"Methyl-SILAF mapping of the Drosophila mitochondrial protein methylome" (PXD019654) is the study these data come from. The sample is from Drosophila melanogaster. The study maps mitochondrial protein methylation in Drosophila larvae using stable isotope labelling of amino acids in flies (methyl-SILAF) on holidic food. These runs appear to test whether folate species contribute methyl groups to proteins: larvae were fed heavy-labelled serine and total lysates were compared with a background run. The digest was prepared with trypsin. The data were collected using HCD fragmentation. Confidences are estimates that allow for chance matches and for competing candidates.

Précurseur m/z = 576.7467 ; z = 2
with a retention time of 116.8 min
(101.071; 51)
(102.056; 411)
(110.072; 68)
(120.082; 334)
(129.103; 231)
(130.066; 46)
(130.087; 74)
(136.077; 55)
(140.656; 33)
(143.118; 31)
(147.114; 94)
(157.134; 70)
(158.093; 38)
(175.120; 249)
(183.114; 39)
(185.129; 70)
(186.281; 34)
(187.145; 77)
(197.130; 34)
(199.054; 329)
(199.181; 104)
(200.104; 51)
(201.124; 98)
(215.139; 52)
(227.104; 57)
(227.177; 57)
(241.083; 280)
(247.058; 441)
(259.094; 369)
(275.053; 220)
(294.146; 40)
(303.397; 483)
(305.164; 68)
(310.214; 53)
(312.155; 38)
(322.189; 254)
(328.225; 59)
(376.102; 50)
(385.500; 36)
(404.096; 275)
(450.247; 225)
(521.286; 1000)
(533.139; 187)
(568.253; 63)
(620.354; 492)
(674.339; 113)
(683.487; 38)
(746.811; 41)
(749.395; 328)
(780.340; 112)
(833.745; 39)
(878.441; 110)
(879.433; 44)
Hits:
1. C[Pyro-carbamidomethyl]MEEVAQFR | leaning, 75%
Labelled peaks:
101.071  immonium Q
102.056  immonium E
120.082  immonium F
158.093  y1-NH3
175.120  y1
200.104  int(AQ)
241.083  int(EE-H2O)
247.058  a2
259.094  int(EE)
275.053  b2
305.164  y2-NH3
322.189  y2
376.102  a3
404.096  b3
450.247  y3
521.286  y4
533.139  b4
620.354  y5
749.395  y6
878.441  y7